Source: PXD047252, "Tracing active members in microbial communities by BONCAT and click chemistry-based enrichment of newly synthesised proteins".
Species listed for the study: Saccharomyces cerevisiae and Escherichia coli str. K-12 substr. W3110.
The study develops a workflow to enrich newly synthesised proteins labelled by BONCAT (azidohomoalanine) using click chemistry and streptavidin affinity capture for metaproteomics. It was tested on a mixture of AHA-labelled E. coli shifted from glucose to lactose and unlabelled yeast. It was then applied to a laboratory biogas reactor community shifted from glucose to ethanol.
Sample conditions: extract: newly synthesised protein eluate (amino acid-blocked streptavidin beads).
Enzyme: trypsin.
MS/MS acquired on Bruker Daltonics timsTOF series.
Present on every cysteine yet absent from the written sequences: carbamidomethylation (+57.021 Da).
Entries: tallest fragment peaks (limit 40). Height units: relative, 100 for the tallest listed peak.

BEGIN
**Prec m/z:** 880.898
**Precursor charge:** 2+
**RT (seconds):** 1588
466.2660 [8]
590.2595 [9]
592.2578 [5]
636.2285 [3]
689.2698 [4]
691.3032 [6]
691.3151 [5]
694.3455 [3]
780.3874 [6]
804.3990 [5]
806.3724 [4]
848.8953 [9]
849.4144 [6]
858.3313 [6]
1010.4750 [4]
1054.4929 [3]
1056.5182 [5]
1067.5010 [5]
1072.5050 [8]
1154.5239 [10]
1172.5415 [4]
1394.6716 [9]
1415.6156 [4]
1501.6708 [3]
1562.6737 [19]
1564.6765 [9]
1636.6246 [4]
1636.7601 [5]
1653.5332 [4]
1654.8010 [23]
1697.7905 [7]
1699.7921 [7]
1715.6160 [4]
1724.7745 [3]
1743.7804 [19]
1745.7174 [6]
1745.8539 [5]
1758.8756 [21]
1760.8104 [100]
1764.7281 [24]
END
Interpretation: VVFM[Oxidation]NSGTEANETAFK
Confidence: 90%
Modifications: oxidation on M4 | Theoretical neutral mass: 1759.8087 Da | Matched intensity: 42% | Backbone bonds with an ion: 7 of 15 | From protein: Acetylornithine/succinyldiaminopimelate aminotransferase (argD, Q8X4S6) | Position in protein: 102-117 | Protein's organism: Escherichia coli | Observed mass: 1759.781 Da | Order taken from the database: M4-N5, T8-E9, A10-E12, T13-K16
Marked peaks: 466.27 [y4]; 780.39 [y7]; 1010.48 [y9]; 1067.50 [y10]; 1154.52 [y11]; 1415.62 [y13]; 1562.67 [y14]; 590.26 [b5-NH3]; 1760.81 [prec]